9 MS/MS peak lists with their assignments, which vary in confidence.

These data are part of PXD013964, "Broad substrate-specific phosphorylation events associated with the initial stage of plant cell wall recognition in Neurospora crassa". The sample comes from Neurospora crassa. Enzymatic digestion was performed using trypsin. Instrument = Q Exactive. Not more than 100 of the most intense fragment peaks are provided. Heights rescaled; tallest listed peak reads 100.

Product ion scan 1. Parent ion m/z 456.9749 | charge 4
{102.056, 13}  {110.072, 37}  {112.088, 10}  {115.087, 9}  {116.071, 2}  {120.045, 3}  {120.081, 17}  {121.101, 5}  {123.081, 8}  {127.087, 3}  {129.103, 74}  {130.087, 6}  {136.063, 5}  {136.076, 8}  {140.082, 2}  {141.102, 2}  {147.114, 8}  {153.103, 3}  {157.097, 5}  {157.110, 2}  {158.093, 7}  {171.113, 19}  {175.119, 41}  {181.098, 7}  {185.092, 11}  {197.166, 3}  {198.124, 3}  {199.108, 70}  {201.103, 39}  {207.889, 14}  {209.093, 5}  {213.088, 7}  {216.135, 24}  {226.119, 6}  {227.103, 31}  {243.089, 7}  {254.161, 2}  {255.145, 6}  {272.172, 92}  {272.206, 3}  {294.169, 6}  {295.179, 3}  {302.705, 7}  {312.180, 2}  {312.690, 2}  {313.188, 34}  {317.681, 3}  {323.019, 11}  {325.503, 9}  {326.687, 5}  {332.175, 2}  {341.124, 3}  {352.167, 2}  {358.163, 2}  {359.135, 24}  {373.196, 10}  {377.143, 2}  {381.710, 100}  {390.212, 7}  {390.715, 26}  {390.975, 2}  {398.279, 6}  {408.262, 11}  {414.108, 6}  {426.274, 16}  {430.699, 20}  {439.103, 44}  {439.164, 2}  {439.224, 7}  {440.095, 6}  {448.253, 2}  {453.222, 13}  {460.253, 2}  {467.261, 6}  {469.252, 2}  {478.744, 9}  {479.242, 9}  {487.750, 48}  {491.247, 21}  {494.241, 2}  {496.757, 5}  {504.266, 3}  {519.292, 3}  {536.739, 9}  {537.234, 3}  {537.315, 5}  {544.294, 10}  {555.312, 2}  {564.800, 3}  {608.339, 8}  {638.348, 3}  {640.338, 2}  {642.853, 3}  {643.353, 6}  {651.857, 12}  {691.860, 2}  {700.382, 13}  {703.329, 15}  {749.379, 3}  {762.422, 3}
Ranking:
- TPEPSKLPDHRQS(ph)PR [confident]
Chemical formula: C74H122N25O27P; Precursor mass error: +1.4 ppm; Residues the ladder does not order: T1-P2, P4-K6, P8-D9, H10-S13
Assigned peaks: immonium E (102.06); immonium H (110.07); immonium R-NH3 (112.09); internal-PS-CO (157.10); y1-H2O (157.11); y1-NH3 (158.09); a2 (171.11); y1 (175.12); b2-H2O (181.10); internal-PS (185.09); internal-SK-H2O (198.12); b2 (199.11); internal-PE-H2O (209.09); internal-PD (213.09); internal-SK (216.14); internal-PE (227.10); y2-H2O (254.16); y2-NH3 (255.15); y2 (272.17); internal-HR (294.17); internal-PSK-H2O (295.18); internal-PSK (313.19); y8+++ (358.16); y6-H3PO4++ (381.71); internal-PSKL (426.27); y6++ (430.70); y7-H3PO4++ (439.22); y4-H3PO4 (469.25); y8-H3PO4++ (487.75); y8++ (536.74); y9-H3PO4++ (544.29); y10-H3PO4++ (608.34); internal-PSKLPD (638.35); b6 (640.34); y11-H3PO4++ (651.86); y12-H3PO4++ (700.38); y12++ (749.38); y6-H3PO4 (762.42)

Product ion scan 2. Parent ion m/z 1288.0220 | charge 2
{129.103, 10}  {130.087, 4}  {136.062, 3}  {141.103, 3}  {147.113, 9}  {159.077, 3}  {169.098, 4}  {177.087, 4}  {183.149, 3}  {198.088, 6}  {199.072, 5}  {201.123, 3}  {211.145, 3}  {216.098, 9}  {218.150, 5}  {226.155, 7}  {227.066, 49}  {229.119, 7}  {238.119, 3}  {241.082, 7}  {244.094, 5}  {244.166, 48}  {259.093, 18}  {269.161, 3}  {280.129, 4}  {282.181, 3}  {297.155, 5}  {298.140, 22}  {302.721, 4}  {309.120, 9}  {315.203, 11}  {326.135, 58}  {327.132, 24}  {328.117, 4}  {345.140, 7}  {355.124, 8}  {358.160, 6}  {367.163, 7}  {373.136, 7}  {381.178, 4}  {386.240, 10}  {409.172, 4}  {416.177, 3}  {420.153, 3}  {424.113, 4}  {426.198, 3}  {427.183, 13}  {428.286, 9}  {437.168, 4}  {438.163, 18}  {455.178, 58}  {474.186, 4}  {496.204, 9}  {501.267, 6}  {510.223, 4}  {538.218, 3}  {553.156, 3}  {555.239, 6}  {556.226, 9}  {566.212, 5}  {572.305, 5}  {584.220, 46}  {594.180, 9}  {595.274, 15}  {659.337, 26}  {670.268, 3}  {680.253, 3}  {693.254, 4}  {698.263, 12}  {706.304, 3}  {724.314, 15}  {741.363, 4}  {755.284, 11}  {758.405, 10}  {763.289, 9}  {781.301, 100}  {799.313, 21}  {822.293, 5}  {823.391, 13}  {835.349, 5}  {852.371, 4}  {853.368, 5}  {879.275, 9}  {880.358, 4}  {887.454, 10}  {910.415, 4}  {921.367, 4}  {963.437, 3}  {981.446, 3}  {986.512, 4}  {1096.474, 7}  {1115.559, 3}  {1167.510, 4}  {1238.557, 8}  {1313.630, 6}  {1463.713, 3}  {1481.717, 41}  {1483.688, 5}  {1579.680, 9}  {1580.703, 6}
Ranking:
- (ac)-S(ph)DVEENTVPAS(ph)EEVEVSADAAPK [confident]
Chemical formula: C100H161N25O50P2; Precursor mass error: -0.2 ppm; Residues the ladder does not order: S1-V3, E5-V8, P9-A10, S11-E12
Assigned peaks: y1-H2O (129.10); y1-NH3 (130.09); internal-PA-CO (141.10); y1 (147.11); internal-SA (159.08); internal-PA (169.10); internal-NT-H2O (198.09); internal-TV (201.12); internal-NT (216.10); y2-H2O (226.16); b2-H3PO4 (227.07); internal-VE (229.12); internal-EE-H2O (241.08); internal-EN (244.09); y2 (244.17); internal-EE (259.09); y3 (315.20); b3-H3PO4 (326.14); internal-ENT-H2O (327.13); internal-ENT (345.14); internal-EEN-H2O (355.12); internal-VEE (358.16); internal-EEN (373.14); y4 (386.24); b3 (424.11); b4-H3PO4 (455.18); internal-EENT (474.19); y5 (501.27); b4 (553.16); y6 (572.31); b5-H3PO4 (584.22); internal-PAS(ph)EE (594.18); y7 (659.34); internal-PAS(ph)EEV (693.25); b6-H3PO4 (698.26); y13++ (706.30); y8 (758.41); b7-H3PO4 (799.31); b7-H2O (879.28); y9 (887.45); y10 (986.51); y11 (1115.56); y13-H3PO4 (1313.63); y15-H3PO4 (1481.72); y15 (1579.68)

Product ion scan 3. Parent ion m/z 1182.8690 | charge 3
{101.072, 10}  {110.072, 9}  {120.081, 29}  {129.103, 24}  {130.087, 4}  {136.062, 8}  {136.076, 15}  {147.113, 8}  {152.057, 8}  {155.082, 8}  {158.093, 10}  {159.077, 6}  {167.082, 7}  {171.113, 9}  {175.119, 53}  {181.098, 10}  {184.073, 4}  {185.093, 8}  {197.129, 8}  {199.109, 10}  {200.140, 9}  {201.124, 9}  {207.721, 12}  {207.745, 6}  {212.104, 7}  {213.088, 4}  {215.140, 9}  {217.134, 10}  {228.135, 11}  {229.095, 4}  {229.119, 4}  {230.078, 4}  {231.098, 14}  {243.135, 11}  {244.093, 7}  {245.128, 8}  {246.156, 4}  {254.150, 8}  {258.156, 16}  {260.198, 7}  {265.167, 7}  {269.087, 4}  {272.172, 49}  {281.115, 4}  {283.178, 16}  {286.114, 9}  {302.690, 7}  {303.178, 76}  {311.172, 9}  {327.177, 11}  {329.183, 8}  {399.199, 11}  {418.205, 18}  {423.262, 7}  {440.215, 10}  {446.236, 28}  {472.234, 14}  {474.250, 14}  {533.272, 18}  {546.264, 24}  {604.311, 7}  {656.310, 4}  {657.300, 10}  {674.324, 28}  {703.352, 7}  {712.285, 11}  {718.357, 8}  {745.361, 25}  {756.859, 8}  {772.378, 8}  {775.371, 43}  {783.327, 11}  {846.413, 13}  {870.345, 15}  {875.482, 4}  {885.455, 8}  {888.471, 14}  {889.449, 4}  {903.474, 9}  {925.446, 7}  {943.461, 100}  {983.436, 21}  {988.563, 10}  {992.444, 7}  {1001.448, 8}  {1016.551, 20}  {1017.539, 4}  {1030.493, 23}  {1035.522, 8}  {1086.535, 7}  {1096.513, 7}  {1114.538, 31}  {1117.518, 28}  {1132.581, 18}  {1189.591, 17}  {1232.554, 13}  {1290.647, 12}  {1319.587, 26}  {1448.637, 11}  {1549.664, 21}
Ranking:
- RTS(ph)FGTASLIGNNLEEGGITESDSSPTAQQDGAR [fairly confident]
- RT(ph)SFGTASLIGNNLEEGGITESDSSPTAQQDGAR [doubtful]
Chemical formula: C141H229N44O61P; Precursor mass error: -1.6 ppm; Residues the ladder does not order: R1-T2, S3-L9, G11-L14, E15-I19
Assigned peaks (first sequence): immonium Q (101.07); immonium F (120.08); y1-NH3 (158.09); internal-GT (159.08); internal-SP-H2O (167.08); internal-IG (171.11); y1 (175.12); internal-PT-H2O (181.10); internal-SP (185.09); internal-IT-H2O (197.13); internal-PT (199.11); internal-NL-CO (200.14); internal-SL (201.12); internal-TE-H2O (213.09); internal-IT (215.14); internal-NL (228.14); internal-NN (229.10); internal-TE (231.10); internal-LE (243.14); internal-QD (244.09); y2 (246.16); b2 (258.16); internal-GNN (286.11); y3 (303.18); b3-H3PO4 (327.18); internal-GGIT (329.18); internal-IGNN (399.20); y4 (418.21); y9++ (472.23); b4-H3PO4 (474.25); y5 (546.26); y6-H2O (656.31); y6-NH3 (657.30); y6 (674.32); b7-H3PO4 (703.35); b6-H2O (712.29); y7 (745.36); b14++ (756.86); b7-H2O (783.33); y8 (846.41); b8-H2O (870.35); b9-H3PO4 (903.47); y9-H2O (925.45); y9 (943.46); b9-H2O (983.44); b9 (1001.45); b10-H3PO4 (1016.55); y10 (1030.49); a10 (1086.54); b10-H2O (1096.51); b10 (1114.54); y11 (1117.52); y12 (1232.55); y13 (1319.59); y14 (1448.64); y15 (1549.66)

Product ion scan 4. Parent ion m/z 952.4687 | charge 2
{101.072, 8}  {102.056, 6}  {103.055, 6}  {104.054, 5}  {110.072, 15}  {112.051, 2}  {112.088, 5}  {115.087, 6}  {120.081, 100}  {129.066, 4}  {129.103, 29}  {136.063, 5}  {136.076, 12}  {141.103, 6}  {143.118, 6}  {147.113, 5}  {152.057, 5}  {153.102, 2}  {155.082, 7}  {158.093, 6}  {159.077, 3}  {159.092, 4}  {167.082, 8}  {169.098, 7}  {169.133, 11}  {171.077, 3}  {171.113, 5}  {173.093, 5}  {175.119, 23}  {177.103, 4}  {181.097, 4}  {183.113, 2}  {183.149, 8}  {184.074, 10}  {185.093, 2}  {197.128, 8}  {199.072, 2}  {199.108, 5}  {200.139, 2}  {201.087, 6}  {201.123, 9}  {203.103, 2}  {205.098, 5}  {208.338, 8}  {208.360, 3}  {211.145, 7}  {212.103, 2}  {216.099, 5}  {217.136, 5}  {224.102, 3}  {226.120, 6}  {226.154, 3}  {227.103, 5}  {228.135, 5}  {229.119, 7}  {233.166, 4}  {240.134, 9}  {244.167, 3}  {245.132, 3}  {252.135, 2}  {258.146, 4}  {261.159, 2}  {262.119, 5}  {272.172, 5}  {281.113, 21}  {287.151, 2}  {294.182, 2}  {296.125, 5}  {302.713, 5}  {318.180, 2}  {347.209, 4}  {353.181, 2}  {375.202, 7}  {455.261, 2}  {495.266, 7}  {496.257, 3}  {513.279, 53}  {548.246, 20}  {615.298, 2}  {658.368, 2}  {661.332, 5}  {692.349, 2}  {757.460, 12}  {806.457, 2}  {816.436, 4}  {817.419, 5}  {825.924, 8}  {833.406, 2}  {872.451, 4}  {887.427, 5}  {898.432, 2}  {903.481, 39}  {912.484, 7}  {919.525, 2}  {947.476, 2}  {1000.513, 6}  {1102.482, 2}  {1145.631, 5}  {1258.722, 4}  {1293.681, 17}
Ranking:
- FREDLPELPIT(ph)PPGSR [fairly confident]
Chemical formula: C82H131N22O28P; Precursor mass error: -0.6 ppm; Residues the ladder does not order: F1-D4, P6-E7, P9-T11, P12-S15
Assigned peaks: immonium E (102.06); immonium R-NH3 (112.09); immonium F (120.08); internal-PG (155.08); y1-NH3 (158.09); y1 (175.12); internal-LP-CO (183.15); internal-PE-CO (199.11); internal-DL-CO (201.12); internal-LP (211.15); internal-PE (227.10); internal-DL (229.12); internal-PPG (252.14); b2-NH3 (287.15); y5-H2O (495.27); y5-NH3 (496.26); y5 (513.28); b4 (548.25); b5 (661.33); y8-H3PO4 (806.46); b7 (887.43); p-H3PO4++ (903.48); b8 (1000.51); y11-H3PO4 (1145.63); y12-H3PO4 (1258.72); b11-H3PO4 (1293.68)

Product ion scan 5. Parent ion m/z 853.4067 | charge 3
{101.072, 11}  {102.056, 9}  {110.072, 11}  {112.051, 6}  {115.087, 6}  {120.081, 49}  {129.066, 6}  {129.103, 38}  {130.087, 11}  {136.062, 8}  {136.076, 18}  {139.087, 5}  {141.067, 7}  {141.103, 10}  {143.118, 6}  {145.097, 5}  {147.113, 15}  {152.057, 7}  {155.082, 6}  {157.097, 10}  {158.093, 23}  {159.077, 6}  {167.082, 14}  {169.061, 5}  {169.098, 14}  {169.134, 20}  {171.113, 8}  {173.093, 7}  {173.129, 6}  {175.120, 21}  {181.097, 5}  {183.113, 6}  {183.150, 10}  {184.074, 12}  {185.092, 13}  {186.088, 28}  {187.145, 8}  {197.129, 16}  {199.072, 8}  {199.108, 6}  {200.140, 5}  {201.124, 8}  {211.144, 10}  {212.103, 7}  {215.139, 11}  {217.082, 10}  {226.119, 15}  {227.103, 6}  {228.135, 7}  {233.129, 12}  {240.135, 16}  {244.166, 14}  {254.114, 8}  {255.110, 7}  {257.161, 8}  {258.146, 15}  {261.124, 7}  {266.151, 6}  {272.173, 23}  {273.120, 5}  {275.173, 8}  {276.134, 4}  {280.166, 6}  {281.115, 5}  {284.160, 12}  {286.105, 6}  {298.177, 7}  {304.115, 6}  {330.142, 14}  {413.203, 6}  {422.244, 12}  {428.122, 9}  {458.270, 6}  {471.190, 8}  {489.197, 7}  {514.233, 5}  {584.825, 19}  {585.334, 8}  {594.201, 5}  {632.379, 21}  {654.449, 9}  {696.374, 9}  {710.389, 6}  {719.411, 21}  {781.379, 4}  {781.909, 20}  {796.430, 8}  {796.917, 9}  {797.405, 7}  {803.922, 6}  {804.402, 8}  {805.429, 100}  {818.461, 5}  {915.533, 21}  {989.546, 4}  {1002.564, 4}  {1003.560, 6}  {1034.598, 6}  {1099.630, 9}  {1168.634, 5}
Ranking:
- NASSEITLSEPYS(ph)PSPVSPLFQK [fairly confident]
Chemical formula: C111H173N26O41P; Precursor mass error: -0.3 ppm; Residues the ladder does not order: N1-A2, S4-E5, I6-P14, P16-V17, P19-L20
Assigned peaks: immonium Q (101.07); immonium E (102.06); immonium F (120.08); y1-H2O (129.10); y1-NH3 (130.09); immonium Y (136.08); y1 (147.11); a2 (158.09); b2-NH3 (169.06); b2 (186.09); b3-H2O (255.11); y2-H2O (257.16); y2-NH3 (258.15); internal-SPV-H2O (266.15); b3 (273.12); y2 (275.17); internal-SPL-H2O (280.17); internal-SPV (284.16); internal-SSE-H2O (286.11); internal-SPL (298.18); internal-SSE (304.12); y3 (422.24); internal-PYS(ph) (428.12); y8++ (458.27); b5-H2O (471.19); b5 (489.20); y11-H3PO4++ (584.83); y5 (632.38); y6 (719.41); y8 (915.53); y9 (1002.56); y11-H3PO4 (1168.63)

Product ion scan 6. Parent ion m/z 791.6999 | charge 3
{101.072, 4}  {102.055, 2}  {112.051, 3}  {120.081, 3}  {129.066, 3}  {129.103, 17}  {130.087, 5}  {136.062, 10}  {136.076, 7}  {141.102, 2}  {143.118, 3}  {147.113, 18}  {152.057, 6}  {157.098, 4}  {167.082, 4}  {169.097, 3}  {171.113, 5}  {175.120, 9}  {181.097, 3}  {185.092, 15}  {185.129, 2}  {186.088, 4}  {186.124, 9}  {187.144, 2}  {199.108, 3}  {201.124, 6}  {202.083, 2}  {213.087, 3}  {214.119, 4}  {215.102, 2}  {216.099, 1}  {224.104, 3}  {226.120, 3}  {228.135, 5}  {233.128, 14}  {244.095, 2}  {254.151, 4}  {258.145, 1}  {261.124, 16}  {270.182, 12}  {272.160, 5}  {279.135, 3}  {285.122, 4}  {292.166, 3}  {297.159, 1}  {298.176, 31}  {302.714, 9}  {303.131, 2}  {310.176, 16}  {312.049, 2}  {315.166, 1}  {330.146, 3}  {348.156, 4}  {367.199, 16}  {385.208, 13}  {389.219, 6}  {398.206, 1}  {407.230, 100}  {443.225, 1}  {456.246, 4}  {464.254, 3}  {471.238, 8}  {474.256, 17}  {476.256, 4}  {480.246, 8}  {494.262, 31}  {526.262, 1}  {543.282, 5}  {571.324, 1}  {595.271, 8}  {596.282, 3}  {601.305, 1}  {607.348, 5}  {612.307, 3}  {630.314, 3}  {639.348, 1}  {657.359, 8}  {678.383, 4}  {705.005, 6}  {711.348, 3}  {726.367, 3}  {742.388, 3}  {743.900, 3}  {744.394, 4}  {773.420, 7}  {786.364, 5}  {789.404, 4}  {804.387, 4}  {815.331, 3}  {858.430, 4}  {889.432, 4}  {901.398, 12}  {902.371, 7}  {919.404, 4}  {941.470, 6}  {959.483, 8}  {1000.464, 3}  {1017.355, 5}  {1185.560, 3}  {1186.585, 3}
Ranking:
- KADQTLSNTLGGAVDSSSS(ph)PTEK [fairly confident]
Chemical formula: C93H158N27O43P; Precursor mass error: +1.4 ppm; Residues the ladder does not order: K1-D3, T5-L6, L10-S16, S17-S19, P20-E22
Assigned peaks: immonium Q (101.07); immonium E (102.06); y1-H2O (129.10); y1-NH3 (130.09); y1 (147.11); y2-H2O (258.15); b3-H2O (297.16); b3 (315.17); b4 (443.23); y4-H2O (456.25); b9-H2O++ (471.24); y4 (474.26); b9++ (480.25); b5-H2O (526.26); y5-H3PO4 (543.28); y6-H3PO4 (630.31); b6-H2O (639.35); b6 (657.36); b7-H2O (726.37); b7 (744.39); y8-H3PO4 (804.39); y7 (815.33); b8 (858.43); y9-H3PO4 (919.40); b9-H2O (941.47); b9 (959.48)

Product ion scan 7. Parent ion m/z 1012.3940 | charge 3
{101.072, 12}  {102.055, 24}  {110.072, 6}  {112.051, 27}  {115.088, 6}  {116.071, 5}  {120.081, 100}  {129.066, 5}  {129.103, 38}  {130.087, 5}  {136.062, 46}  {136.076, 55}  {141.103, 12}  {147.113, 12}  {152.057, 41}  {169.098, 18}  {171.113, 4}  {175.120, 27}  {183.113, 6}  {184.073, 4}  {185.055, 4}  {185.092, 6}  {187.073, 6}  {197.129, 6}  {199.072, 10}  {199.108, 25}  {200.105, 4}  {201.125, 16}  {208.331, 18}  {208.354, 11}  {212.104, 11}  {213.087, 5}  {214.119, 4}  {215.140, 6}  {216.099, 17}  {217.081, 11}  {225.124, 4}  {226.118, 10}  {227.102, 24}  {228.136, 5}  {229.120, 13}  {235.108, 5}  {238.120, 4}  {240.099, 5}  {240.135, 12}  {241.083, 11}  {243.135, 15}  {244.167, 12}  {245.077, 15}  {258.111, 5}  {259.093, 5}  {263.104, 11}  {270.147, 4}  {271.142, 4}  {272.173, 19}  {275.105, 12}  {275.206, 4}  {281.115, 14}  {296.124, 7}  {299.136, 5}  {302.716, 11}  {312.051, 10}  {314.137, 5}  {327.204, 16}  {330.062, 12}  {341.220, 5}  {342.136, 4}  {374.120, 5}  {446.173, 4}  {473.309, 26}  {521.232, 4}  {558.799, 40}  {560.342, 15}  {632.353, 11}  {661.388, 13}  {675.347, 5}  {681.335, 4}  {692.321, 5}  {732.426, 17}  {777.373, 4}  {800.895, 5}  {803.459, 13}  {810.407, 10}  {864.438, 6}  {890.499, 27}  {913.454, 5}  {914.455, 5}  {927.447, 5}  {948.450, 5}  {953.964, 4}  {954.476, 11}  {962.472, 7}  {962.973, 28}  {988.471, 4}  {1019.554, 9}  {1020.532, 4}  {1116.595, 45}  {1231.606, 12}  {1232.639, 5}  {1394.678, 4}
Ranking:
- FDNS(ph)DS(ph)EADEELEYDPESAATSPTKK [fairly confident]
Chemical formula: C120H181N29O59P2; Precursor mass error: +2.4 ppm; Residues the ladder does not order: F1-D2, N3-E13, P23-T24
Assigned peaks: immonium E (102.06); immonium F (120.08); y1-H2O (129.10); y1-NH3 (130.09); immonium Y (136.08); y1 (147.11); a2 (235.11); b2 (263.10); y2 (275.21); internal-PES-H2O (296.12); internal-PES (314.14); internal-PTK (327.20); internal-DEE (374.12); b4-H3PO4 (446.17); y4 (473.31); y11++ (558.80); y5 (560.34); y6 (661.39); y7 (732.43); y8 (803.46); y15-NH3++ (810.41); y9 (890.50); y10 (1019.55); y11 (1116.60); y12 (1231.61); y13 (1394.68)

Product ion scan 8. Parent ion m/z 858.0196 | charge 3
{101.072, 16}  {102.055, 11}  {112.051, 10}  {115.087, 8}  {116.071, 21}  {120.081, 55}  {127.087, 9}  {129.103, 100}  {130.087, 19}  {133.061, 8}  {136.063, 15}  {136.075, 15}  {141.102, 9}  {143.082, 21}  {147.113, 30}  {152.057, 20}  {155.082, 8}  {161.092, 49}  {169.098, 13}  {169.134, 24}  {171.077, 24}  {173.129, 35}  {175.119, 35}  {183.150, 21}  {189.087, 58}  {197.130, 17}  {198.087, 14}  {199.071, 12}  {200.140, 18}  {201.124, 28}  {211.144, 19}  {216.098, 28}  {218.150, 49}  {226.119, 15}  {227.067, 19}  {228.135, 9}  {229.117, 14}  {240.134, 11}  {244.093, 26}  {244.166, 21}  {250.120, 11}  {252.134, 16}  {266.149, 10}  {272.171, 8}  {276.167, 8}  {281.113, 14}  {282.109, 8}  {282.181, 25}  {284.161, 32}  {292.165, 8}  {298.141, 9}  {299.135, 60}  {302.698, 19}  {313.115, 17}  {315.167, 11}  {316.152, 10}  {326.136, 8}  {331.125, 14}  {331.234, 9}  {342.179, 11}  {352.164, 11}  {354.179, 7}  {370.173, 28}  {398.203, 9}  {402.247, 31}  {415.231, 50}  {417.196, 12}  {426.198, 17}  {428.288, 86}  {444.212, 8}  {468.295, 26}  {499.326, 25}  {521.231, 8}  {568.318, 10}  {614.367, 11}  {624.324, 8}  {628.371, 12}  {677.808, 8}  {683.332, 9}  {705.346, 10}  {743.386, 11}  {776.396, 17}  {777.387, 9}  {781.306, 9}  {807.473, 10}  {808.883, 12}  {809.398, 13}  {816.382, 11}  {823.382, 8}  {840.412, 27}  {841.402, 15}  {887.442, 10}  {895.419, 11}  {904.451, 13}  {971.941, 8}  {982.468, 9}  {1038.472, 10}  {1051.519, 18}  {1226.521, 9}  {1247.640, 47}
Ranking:
- TSIDQS(ph)INYKDDS(ph)SDDEAPLAK [doubtful]
- TSIDQSINYKDDS(ph)S(ph)DDEAPLAK [doubtful]
- TSIDQS(ph)INYKDDSS(ph)DDEAPLAK [doubtful]
- TSIDQSINY(ph)KDDS(ph)SDDEAPLAK [doubtful]
Assigned peaks (first sequence): immonium Q (101.07); immonium E (102.06); y1-H2O (129.10); y1-NH3 (130.09); immonium Y (136.08); y1 (147.11); a2 (161.09); b2-H2O (171.08); b2 (189.09); y2-H2O (200.14); y2-NH3 (201.12); y2 (218.15); internal-APL (282.18); b3-H2O (284.16); internal-EAP (298.14); internal-SID (316.15); y3 (331.23); b4 (417.20); y4 (428.29); internal-SIDQ (444.21); y5 (499.33); y6 (628.37); y7 (743.39); y8-H2O (840.41); b8-H3PO4 (841.40)

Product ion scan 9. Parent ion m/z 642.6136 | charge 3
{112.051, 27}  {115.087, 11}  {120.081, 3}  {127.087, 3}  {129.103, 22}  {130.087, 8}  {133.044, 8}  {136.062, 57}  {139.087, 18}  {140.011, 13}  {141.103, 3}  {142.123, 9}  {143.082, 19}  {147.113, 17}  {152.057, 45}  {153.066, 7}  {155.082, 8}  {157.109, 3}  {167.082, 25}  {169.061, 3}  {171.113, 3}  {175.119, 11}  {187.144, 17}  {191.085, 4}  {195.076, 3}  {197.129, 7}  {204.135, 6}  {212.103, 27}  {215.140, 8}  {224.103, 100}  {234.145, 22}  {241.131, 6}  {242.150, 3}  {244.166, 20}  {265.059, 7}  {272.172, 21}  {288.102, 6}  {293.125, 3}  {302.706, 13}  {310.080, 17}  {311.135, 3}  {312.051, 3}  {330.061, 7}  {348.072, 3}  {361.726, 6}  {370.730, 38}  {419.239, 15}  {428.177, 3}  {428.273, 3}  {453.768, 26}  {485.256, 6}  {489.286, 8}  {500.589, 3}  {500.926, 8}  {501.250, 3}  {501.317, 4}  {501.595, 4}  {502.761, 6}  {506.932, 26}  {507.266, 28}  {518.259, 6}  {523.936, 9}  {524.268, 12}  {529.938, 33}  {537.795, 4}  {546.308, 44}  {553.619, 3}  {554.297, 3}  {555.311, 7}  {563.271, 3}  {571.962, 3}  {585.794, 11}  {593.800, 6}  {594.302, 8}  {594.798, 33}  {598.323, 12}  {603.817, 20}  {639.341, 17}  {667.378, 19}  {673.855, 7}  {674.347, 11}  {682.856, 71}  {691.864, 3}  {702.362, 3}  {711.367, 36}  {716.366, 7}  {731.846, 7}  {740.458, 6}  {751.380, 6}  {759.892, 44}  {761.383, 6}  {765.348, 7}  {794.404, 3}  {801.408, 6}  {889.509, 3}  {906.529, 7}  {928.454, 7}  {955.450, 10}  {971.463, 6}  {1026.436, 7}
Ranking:
- AAS(ph)PGSADNAPS(ph)PSKRPR [confident]
Chemical formula: C72H122N26O32P2; Precursor mass error: -0.2 ppm; Residues the ladder does not order: P4-G5, S6-A10, P11-S12, P13-K15
Assigned peaks: a2 (115.09); b2 (143.08); y1-H2O (157.11); y1 (175.12); b3-H3PO4 (212.10); y2 (272.17); b3 (310.08); y6-H2O++ (361.73); y6++ (370.73); internal-PGSAD (428.18); y3 (428.27); y8-H3PO4++ (453.77); y9-H3PO4++ (489.29); y8++ (502.76); y10-H3PO4++ (546.31); y11-H3PO4++ (603.82); y12-H3PO4++ (639.34); y13-H3PO4++ (682.86); y14-H3PO4++ (711.37); y13++ (731.85); y6 (740.46); y15-H3PO4++ (759.89); y8-H3PO4 (906.53)